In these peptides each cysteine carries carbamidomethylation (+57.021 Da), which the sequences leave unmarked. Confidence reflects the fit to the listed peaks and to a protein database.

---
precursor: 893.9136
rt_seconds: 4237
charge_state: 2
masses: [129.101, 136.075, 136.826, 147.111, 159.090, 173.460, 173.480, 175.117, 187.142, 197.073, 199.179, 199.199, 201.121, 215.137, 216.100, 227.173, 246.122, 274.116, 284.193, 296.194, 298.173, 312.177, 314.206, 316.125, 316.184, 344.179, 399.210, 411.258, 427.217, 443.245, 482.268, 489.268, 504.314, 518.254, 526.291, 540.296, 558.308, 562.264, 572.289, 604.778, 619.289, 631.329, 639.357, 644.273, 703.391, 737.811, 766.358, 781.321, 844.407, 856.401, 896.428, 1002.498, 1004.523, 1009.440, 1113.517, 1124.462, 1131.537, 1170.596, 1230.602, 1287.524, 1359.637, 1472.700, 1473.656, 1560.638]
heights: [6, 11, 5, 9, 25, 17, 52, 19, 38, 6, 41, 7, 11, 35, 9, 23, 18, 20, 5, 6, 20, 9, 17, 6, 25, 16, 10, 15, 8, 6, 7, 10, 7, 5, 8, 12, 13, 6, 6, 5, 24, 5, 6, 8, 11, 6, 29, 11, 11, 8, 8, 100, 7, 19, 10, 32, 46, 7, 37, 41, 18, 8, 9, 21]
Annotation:
175.12,y1
312.18,y2
399.21,y3
562.26,y4
619.29,y5
766.36,y6
1009.44,y8
1124.46,y9
1287.52,y10
644.27,y10^2+
1560.64,y12
227.17,b2
314.21,b3
296.19,b3-H2O
482.27,b4-H2O
199.18,a2
136.08,Y immonium
159.09,W immonium
First choice: LISWYDNEFGYSHR (0.99)
Modified residues: none
Molecular formula: C83H111N21O24
Share of listed intensity explained: 33%
Backbone bonds with an ion: 11 of 13
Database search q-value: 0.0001
Observed mass: 1785.813 Da
Order not shown by the fragments: N7-E8
Further peaks fit a co-eluting peptide: TITLEVEPSDTIENVK (2+), giving y1 147.11, b2 215.14, b3 316.18, b5 558.31, y6 703.39, y9 1002.50, y10 1131.54

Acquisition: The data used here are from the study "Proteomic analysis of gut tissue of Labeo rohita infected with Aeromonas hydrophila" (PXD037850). The biological source of the sample is Labeo rohita. Experimental condition: material: intestine tissue; treatment: vehicle (PBS injection); time: 48 hours post infection. The proteins were cleaved with trypsin. Fragmentation by HCD; spectra measured on Orbitrap Fusion.